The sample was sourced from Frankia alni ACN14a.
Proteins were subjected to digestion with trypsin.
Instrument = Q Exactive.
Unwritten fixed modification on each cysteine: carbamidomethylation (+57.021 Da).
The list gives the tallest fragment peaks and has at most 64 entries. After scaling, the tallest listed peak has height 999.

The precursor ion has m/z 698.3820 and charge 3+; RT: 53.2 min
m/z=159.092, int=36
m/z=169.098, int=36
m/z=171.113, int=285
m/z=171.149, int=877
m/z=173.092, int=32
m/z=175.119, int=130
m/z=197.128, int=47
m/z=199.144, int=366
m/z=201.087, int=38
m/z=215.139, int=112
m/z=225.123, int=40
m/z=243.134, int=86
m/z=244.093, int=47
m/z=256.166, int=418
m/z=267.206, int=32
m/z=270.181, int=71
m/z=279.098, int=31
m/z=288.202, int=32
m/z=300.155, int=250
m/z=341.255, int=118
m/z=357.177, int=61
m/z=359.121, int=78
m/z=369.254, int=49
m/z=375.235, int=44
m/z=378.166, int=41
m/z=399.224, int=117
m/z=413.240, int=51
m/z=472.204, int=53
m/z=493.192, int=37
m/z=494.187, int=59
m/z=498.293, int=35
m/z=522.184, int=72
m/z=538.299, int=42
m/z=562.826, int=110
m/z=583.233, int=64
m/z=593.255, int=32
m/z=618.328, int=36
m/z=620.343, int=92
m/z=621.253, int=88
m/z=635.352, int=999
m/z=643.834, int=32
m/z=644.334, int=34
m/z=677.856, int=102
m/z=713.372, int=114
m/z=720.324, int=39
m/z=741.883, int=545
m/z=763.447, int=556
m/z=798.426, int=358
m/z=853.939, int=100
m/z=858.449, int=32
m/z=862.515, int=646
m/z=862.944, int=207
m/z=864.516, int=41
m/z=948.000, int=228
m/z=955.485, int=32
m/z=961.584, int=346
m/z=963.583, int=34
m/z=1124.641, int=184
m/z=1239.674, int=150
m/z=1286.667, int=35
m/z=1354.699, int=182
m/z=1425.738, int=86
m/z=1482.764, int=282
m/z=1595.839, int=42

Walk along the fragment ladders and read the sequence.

Neutral precursor mass: 2092.124 Da, from m/z 698.3820 at charge 3+.

Start at 19.018 (water plus a proton) and follow the y series from the C-terminus:
y1 175.119: +156.101 = R
y2 288.202: +113.083 = L/I
y3 375.235: +87.033 = S
y4 538.299: +163.064 = Y
y5 635.352: +97.053 = P
y6 763.447: +128.095 = K
y7 862.515: +99.068 = V
y8 961.584: +99.069 = V
y9 1124.641: +163.057 = Y
y10 1239.674: +115.033 = D
y11 1354.699: +115.025 = D
y12 1425.738: +71.039 = A
y13 1482.764: +57.026 = G
y14 1595.839: +113.075 = L/I
From the end of the y ladder to the whole peptide (MH+): 497.29 = a stretch of undetermined residues

b ladder, read from the N-terminal end, beginning with a proton (1.007):
b2 199.144: +198.137 = a mass that would fit V + V
b3 256.166: +57.022 = G
b4 369.254: +113.088 = L/I
b5 498.293: +129.039 = E

Result: [198.137]GLELGADDYVVKPYSLR, incomplete where a mass is shown. Read L as L or I.

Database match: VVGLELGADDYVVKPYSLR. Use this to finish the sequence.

VV accounts for the 198.137 gap (calc. 198.137).
The whole peptide comes to 2092.120 Da, against 2092.124 measured.

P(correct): 99%
Fragment ions: 635.35 y5+; 171.15 a2+; 862.52 y7+; 763.45 y6+; 741.88 y13++; 256.17 b3+; 199.14 b2+; 798.43 y14++; 961.58 y8+; 171.11 int GL; 1482.76 y13+; 300.16 int GLE; 948.00 y17++; 862.94 y15++; 1124.64 y9+; 1354.70 y11+; 1239.67 y10+; 175.12 y1+; 341.26 a4+; 399.22 int VGLE; 713.37 y12++; 215.14 int LE-CO; 562.83 y9++; 677.86 y11++; 853.94 y15-H2O++; 620.34 y10++; 243.13 int LE; 1425.74 y12+; 359.12 int GADD; 270.18 int VGL; 357.18 int LGAD; 413.24 int GLEL; 369.25 b4+; 244.09 int GAD; 375.24 y3+; 1595.84 y14+; 538.30 y4+; 378.17 int DYV; 225.12 int LE-H2O; 493.19 int DDYV; 618.33 y5-NH3+; 498.29 b5+; 288.20 y2+; 279.10 int DY